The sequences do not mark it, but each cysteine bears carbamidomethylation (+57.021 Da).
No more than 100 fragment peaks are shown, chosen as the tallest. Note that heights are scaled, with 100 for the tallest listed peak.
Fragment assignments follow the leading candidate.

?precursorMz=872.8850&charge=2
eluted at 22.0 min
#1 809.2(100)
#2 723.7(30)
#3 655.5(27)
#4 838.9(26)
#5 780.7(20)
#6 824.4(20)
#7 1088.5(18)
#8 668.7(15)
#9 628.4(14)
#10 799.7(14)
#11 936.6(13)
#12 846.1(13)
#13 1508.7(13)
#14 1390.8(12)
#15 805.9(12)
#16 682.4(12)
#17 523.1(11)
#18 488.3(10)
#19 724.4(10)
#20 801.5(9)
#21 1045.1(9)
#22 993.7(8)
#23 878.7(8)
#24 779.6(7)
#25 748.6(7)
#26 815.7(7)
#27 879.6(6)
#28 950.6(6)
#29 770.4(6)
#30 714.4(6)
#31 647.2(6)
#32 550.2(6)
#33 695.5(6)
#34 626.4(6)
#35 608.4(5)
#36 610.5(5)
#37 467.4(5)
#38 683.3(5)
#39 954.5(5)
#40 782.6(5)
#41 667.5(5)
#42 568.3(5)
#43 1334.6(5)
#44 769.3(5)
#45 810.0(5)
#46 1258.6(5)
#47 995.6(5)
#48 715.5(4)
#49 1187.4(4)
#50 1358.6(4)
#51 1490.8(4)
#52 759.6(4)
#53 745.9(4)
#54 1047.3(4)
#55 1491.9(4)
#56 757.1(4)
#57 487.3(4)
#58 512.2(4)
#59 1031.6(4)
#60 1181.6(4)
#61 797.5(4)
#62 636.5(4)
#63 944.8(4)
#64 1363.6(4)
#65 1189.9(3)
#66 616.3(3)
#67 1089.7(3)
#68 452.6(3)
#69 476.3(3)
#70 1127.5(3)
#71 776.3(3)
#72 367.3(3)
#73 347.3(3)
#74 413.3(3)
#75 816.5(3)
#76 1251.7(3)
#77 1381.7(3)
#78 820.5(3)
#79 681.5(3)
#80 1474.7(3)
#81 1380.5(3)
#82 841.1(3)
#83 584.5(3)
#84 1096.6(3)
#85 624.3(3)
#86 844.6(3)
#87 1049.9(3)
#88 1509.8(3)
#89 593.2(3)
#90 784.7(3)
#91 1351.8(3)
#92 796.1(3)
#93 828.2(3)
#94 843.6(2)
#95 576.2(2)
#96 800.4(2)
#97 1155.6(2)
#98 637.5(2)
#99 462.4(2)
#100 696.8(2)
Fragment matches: 347.3 (b(3)-H2O) | 476.3 (b(4)-H2O) | 487.3 (y(4)) | 655.5 (y(6)) | 714.4 (b(6)) | 797.5 (y(7)-H2O) | 801.5 (b(7)) | 1031.6 (y(9)) | 1088.5 (y(10)) | 1089.7 (y(10) isotope) | 1251.7 (y(11)) | 1258.6 (b(11)) | 1363.6 (y(12)-NH3) | 1490.8 (y(13)-H2O) | 1491.9 (y(13)-H2O isotope) | 1508.7 (y(13)) | 1509.8 (y(13) isotope)
ID: HVQEYGSECPAPNTR [0.99]
Modified residues: only the fixed ones; Monoisotopic mass: 1743.7635 Da; Backbone bonds with an ion: 7 of 14; From protein: histone acetyltransferase (nej, M9MS40); Peptide ends: one end was not made by the enzyme

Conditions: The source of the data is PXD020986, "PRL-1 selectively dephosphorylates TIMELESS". The biological source of the sample is Drosophila melanogaster. Digested with trypsin. These are CID spectra acquired on LTQ Orbitrap Elite. Low-resolution MS/MS; allow 0.5 m/z on fragment masses.